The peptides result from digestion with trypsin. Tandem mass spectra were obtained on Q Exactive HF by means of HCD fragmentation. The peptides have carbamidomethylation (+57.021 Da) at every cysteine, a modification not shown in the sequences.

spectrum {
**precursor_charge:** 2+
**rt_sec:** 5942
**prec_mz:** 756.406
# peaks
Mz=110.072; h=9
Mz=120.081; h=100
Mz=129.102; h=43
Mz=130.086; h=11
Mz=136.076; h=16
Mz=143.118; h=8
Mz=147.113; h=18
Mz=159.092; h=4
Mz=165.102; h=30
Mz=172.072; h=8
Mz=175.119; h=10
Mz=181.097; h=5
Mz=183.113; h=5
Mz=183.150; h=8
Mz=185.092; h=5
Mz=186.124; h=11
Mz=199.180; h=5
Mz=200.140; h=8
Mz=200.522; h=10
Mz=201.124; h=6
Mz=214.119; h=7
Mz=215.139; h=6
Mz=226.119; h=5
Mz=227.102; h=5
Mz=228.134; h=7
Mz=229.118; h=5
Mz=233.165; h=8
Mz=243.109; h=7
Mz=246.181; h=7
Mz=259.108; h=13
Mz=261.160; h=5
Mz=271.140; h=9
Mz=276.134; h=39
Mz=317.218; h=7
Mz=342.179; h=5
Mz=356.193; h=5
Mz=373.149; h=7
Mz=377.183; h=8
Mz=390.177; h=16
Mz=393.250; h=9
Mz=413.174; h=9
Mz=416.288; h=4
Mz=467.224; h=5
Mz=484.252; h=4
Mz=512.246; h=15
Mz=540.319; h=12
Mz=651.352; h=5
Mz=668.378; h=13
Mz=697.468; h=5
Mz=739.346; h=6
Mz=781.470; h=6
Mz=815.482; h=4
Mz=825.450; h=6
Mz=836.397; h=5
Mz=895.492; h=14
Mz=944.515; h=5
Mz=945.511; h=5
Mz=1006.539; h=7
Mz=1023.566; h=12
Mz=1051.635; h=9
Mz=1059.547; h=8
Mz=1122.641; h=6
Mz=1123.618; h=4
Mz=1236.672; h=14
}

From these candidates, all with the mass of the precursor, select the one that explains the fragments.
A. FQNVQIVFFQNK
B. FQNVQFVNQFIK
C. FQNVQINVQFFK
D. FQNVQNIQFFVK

D, which is FQNVQNIQFFVK.

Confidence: very high, 99%
Matched peaks: {"immonium F": 120.081, "y1-H2O": 129.102, "y1-NH3": 130.086, "y1": 147.113, "internal-NV-CO": 186.124, "internal-VQ-CO": 200.140, "internal-NV": 214.119, "internal-VQ": 228.134, "internal-QN": 243.109, "y2": 246.181, "b2-NH3": 259.108, "b2": 276.134, "internal-QNV": 342.179, "internal-QNI": 356.193, "b3-NH3": 373.149, "b3": 390.177, "y3": 393.250, "internal-QNIQ": 484.252, "y4": 540.319, "y5-NH3": 651.352, "y5": 668.378, "y6": 781.470, "y8-NH3": 1006.539, "y8": 1023.566, "y9": 1122.641, "y10": 1236.672}